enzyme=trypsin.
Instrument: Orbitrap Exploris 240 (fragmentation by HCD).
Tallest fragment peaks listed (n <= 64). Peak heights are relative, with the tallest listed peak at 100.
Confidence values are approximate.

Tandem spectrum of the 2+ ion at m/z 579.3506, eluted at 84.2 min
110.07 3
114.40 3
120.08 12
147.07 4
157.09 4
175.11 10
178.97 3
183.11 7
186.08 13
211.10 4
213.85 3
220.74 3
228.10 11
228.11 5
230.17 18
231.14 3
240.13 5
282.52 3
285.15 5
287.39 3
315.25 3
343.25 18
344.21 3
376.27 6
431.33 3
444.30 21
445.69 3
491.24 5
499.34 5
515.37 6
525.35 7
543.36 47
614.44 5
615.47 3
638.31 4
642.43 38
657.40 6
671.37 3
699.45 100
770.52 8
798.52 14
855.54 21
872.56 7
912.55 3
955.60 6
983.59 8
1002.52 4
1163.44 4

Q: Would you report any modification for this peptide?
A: Yes, a TMT 6/10/11-plex tag on the N-terminus.

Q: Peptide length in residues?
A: Residue count: 10.

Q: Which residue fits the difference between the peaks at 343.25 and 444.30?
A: Delta = 101.05; match: threonine (T) (residue mass 101.05).

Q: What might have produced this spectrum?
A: (tmt)-ITVVGVGQVG (prob. 0.99)

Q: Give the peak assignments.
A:
157.09 y2-H2O
175.11 y2
186.08 internal GQ
230.17 cleaved tag
285.15 y3-H2O
315.25 a1
343.25 b1
444.30 b2
515.37 a3
525.35 b3-H2O
543.36 b3
614.44 a4
642.43 b4
699.45 b5
770.52 a6
798.52 b6
855.54 b7
955.60 a8
983.59 b8

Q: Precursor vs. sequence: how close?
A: Error in ppm: -13.1 (calculated m/z 579.3582).

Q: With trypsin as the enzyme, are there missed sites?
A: No, none.

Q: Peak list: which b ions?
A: b1, b2, b3, b4, b5, b6, b7 and b8.

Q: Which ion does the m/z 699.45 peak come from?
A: Ion b5 is the peak at m/z 699.45: the first 5 residues (ITVVG), charge 1+.